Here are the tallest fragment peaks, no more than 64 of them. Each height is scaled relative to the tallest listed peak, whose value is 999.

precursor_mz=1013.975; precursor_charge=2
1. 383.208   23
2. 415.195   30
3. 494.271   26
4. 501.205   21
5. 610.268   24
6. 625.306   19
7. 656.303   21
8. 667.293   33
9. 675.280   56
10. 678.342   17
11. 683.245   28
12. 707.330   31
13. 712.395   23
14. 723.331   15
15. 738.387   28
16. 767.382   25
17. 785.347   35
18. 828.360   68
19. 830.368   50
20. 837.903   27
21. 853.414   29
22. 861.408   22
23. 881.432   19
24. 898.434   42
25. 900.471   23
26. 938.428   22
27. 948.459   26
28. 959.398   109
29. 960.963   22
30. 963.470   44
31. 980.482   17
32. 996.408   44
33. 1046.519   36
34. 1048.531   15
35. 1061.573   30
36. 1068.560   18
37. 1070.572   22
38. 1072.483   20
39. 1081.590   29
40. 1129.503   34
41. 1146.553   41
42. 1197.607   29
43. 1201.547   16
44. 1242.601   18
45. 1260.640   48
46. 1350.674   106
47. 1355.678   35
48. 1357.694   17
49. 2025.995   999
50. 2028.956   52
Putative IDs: {"GNNAWEILGIMPC(+57.02)SDPPR": "fairly confident"}
Molecular formula: C87H135N25O27S2
Theoretical neutral mass: 2025.9401 Da
Share of listed intensity explained: 16%
Cleavages seen: 6 of 17
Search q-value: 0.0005
Source protein: Plasma membrane ATPase (PDIGIT_LOCUS4206, A0A9W4U9A9)
Protein positions: 529-546
Order not fixed by the main ion series: G1-E6, P12-R18
Marked peaks: 959.40 [y8]; 828.36 [y7]; 898.43 [b8]; 785.35 [b7]; 1355.68 [y12]; 1129.50 [y10]; 938.43 [b9-NH3]; 1072.48 [y9]; 1068.56 [b10]; 1242.60 [y11]; 678.34 [y12 2+]

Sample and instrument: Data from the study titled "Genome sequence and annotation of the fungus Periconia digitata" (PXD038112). Taxonomy: Periconia digitata. The sample: strain: Y3 (CNCM I-4278); material: mycelium. Enzyme used for proteolysis: trypsin. Data were collected on timsTOF Pro.